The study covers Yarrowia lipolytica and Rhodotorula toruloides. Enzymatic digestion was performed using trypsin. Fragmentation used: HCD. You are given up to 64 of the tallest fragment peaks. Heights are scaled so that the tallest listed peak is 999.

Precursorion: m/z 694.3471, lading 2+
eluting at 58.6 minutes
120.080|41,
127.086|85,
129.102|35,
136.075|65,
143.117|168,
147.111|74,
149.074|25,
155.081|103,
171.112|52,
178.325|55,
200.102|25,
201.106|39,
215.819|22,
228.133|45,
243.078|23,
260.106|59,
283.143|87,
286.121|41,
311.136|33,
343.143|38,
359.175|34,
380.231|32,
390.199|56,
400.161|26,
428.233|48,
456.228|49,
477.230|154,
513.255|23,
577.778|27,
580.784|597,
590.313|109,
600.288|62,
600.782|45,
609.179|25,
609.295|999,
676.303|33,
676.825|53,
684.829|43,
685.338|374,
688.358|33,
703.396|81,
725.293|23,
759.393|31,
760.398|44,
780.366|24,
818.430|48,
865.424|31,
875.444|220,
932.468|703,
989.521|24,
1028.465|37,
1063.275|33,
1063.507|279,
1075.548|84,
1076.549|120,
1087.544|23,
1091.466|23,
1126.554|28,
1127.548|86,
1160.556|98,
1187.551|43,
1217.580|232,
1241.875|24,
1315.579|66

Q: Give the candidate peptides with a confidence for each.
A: GIGPMGGDILSNEK (0.99)

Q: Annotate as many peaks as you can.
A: 127.086 GP-28 internal | 129.102 y1-18 | 143.117 a2 | 147.111 y1 | 155.081 GP internal | 171.112 b2 | 228.133 b3 | 286.121 GPM internal | 343.143 GPMG internal | 390.199 y3 | 428.233 a5 | 456.228 b5 | 477.230 y4 | 580.784 y11^2+ | 590.313 y5 | 600.288 y12-18^2+ | 600.782 y12-17^2+ | 609.295 y12^2+ | 685.338 precursor-18^2+ | 703.396 y6 | 780.366 b9-18 | 818.430 y7 | 875.444 y8 | 932.468 y9 | 1063.507 y10 | 1160.556 y11 | 1217.580 y12

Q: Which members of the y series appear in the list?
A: y1, y3, y4, y5, y6, y7, y8, y9, y10, y11 and y12.